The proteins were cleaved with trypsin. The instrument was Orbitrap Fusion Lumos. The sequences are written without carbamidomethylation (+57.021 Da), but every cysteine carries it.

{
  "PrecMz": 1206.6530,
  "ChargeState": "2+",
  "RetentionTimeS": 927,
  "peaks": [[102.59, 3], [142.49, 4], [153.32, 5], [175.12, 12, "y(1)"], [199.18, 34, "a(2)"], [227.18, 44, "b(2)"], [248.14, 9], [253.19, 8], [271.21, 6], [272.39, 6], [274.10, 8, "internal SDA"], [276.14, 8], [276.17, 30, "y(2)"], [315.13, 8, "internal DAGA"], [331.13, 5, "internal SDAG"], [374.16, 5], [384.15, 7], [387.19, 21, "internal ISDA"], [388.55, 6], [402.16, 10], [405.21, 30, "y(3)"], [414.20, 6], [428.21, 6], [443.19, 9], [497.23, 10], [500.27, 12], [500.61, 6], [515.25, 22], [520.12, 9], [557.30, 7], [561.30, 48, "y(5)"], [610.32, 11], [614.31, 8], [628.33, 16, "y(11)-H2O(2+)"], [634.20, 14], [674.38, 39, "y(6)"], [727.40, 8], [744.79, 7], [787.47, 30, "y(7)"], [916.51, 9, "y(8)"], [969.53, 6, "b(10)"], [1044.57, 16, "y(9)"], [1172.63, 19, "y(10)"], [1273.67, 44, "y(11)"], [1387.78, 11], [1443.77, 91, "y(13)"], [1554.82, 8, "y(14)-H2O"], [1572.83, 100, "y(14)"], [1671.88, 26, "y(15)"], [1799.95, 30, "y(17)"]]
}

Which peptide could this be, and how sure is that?
ILISDAGAVEGITQQEILGVETR
Reliability: almost certain, 99%

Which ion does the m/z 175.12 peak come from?
m/z 175.12 corresponds to y(1), i.e. the last residue (R), charge 1+.

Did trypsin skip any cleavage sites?
The peptide contains none.

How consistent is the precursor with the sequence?
The calculated m/z equals 1206.6527; accordingly, the error equals +0.3 ppm.

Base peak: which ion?
Ion: y(14). m/z: 1572.83. Corresponds to the last 14 residues (EGITQQEILGVETR), charge 1+.